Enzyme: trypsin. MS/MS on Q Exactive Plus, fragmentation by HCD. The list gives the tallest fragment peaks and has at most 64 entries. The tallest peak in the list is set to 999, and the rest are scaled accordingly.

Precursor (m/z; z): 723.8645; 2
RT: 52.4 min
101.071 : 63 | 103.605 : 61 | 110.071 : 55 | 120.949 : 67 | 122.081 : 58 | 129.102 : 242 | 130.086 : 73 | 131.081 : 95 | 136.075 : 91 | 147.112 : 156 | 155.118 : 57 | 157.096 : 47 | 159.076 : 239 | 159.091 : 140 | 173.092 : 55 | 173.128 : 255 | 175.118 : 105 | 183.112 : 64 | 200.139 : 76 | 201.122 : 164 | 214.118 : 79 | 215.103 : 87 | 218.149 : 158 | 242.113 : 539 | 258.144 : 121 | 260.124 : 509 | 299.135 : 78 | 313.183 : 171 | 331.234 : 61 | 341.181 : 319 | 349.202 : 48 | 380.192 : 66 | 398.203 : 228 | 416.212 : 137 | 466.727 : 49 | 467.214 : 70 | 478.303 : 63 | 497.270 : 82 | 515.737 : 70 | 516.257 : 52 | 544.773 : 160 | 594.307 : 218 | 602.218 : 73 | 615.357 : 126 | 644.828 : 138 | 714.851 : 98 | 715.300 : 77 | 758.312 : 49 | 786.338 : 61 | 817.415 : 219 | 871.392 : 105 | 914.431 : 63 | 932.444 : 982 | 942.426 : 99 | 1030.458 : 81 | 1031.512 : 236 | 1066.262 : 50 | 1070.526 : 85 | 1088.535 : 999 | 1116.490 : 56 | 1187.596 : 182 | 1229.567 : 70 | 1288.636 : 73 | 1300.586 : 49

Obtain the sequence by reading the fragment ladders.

The precursor sits at m/z 723.8645 with charge 2+, so the neutral mass is 1445.714 Da.

y series, read from the C-terminus, starting from water plus a proton (19.018):
y1 147.112: +128.094 = K
y2 218.149: +71.037 = A
y3 331.234: +113.085 = L/I
y4 478.303: +147.069 = F
y5 615.357: +137.054 = H
y7 817.415: +202.058 = maybe A + M, or D + S; order not shown
y8 932.444: +115.029 = a mass that would fit D
y9 1031.512: +99.068 = V
y10 1088.535: +57.023 = G
y11 1187.596: +99.061 = V
y12 1288.636: +101.040 = T
The last y ion falls 158.09 short of MH+, which corresponds to maybe A + S, or G + T; order not shown

The b ions, taken from the N-terminus, build up from a proton (1.007):
b2 159.076: +158.069 = maybe A + S, or G + T; order not shown
b3 260.124: +101.048 = T
b(n) 416.212: +156.088 = maybe R, or G + V; order not shown
b(n) 1116.490: +700.278 = an unassigned stretch
b(n) 1229.567: +113.077 = L/I
Interval from the last b ion to the full peptide (MH+ less H2O): 199.14 = maybe A + K; order not shown

From these steps alone: [158.069 Da]TVGV[115.029 Da][202.058 Da]HFLAK. I and L are not distinguished.

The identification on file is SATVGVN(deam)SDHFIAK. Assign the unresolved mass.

158.069 = SA (calculated 158.069)
115.029 = N(deam) (calculated 115.027)
202.058 = SD (calculated 202.059)
The peptide's calculated mass is 1445.715 Da.

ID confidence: 0.99
Assignments:
Imm-H 110.071
y1-18 129.102
y1-17 130.086
a2 131.081
y1 147.112
internal-VG 157.096
b2 159.076
internal-AT 173.092
y2-18 200.139
y2-17 201.122
internal-VN(deam) 215.103
y2 218.149
b3-18 242.113
internal-TVG 258.144
b3 260.124
y3 331.234
b4-18 341.181
b5-18 398.203
b5 416.212
y8^2 466.727
y4 478.303
b6-18 497.270
y9^2 516.257
y10^2 544.773
y11^2 594.307
y5 615.357
y12^2 644.828
precursor-18^2 714.851
y7 817.415
y8-18 914.431
y8 932.444
y9 1031.512
y10-18 1070.526
y10 1088.535
b11 1116.490
y11 1187.596
b12 1229.567
y12 1288.636